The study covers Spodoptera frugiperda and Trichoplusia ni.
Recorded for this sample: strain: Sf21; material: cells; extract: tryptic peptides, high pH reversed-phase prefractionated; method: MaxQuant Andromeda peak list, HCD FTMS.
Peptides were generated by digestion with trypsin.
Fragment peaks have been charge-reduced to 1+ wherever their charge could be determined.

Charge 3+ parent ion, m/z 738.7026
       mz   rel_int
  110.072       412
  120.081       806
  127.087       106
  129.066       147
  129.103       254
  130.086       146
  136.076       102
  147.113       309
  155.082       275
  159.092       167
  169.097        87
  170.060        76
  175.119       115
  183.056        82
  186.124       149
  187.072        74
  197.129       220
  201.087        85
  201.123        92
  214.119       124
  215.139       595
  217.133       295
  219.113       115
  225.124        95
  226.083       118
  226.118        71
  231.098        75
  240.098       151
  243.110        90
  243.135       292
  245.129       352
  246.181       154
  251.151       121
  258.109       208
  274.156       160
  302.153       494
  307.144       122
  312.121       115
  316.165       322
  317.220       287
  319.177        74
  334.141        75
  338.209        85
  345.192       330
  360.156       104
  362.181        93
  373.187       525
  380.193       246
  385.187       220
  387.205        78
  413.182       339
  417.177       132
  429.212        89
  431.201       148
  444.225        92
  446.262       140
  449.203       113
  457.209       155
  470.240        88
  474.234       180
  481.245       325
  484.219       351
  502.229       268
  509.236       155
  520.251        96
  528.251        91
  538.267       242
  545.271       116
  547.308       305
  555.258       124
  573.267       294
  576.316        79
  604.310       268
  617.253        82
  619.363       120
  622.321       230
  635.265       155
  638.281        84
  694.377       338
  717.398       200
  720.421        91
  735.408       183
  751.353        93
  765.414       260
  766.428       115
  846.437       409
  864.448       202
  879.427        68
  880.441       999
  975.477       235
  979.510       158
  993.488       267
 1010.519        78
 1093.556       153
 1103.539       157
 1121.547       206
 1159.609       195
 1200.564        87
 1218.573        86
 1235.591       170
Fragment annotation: y1 at 147.11, y2 at 246.18, y3 at 317.22, y4 at 446.26, y5 at 547.31, y5^2+ at 274.16, y6 at 694.38, y7 at 765.41, y8 at 880.44, y9 at 979.51, y10 at 1093.56, b2 at 243.14, b5 at 622.32, b6 at 735.41, b7 at 864.45, b8 at 993.49, b9 at 1121.55, b10 at 1235.59, y1-H2O at 129.10, y1-NH3 at 130.09, b2-H2O at 225.12, b3-H2O at 338.21, b5-H2O at 604.31, b6-H2O at 717.40, b7-H2O at 846.44, b8-H2O at 975.48, b9-H2O at 1103.54, b10-NH3 at 1218.57, a2 at 215.14, NV-CO internal at 186.12, DA internal at 187.07, EA internal at 201.09, NV internal at 214.12, AF internal at 219.11, TE internal at 231.10, EQ-H2O internal at 240.10, QN internal at 243.11, HL internal at 251.15, EQ internal at 258.11, DAF internal at 334.14, IEH-H2O internal at 362.18, IEH internal at 380.19, AFTE internal at 449.20, EHLE internal at 509.24, Imm-H at 110.07, Imm-F at 120.08
Peptide candidates:
1. ELIEHLEEQNVDAFTEAVK	99%
Mass error: +0.4 ppm
Share of listed intensity explained: 54%
Backbone bonds with an ion: 15 of 18
Precursor neutral mass: 2213.086 Da